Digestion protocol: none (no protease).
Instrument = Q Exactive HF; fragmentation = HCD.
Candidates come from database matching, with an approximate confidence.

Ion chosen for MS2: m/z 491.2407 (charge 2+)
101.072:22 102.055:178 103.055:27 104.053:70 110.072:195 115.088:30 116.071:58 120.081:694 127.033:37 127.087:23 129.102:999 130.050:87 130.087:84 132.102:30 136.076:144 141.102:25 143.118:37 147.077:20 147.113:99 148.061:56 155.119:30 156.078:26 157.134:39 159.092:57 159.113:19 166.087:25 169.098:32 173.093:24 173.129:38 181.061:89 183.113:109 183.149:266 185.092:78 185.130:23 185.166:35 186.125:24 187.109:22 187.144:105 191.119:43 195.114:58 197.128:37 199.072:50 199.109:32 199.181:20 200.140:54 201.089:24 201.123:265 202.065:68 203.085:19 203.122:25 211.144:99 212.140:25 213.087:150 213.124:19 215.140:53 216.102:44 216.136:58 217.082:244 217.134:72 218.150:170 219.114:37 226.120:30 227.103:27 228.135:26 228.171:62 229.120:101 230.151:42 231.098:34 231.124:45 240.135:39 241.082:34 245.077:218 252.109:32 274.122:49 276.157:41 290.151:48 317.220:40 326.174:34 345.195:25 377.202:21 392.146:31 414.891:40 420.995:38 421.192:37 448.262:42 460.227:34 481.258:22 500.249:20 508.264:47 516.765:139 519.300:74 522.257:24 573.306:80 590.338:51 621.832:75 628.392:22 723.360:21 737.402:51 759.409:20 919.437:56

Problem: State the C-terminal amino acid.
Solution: The residue is alanine (A).

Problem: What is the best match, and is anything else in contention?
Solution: DEFAAMVKA
Chance of being right: 0.99

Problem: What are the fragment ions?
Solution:
102.06 immonium E
104.05 immonium M
120.08 immonium F
200.14 y2-H2O
201.12 y2-NH3
217.08 a2
218.15 y2
245.08 b2
274.12 int. AAM
290.15 int. FAA
317.22 y3
392.15 b3
421.19 int. FAAM
448.26 y4
519.30 y5
573.31 y6-NH3
590.34 y6
737.40 y7

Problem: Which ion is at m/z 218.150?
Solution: At m/z 218.150: y2, corresponding to the last 2 residues (KA), charge 1+.